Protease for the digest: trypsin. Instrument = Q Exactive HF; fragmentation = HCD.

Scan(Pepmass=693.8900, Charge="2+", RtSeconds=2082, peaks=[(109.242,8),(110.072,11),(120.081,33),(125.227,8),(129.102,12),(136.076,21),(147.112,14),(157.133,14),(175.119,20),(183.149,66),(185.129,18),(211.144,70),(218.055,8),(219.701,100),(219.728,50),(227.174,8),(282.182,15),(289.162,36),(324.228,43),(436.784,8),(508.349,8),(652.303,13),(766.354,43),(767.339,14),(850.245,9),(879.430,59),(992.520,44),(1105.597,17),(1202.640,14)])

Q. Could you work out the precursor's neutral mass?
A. Evaluating 2 × (m/z − 1.00728) gives 1385.765 Da.

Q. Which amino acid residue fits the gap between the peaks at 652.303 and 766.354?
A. Delta = 114.051; match: asparagine (N) (residue mass 114.043).

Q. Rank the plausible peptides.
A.
1) IAPLLLNTFDGGR, 0.99

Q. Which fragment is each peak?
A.
immonium F	120.081
a2	157.133
y1	175.119
int. PL-CO	183.149
b2	185.129
int. PL	211.144
int. LL	227.174
b3	282.182
y3	289.162
int. PLL	324.228
b5	508.349
y6	652.303
y7	766.354
y8	879.430
y9	992.520
y10	1105.597
y11	1202.640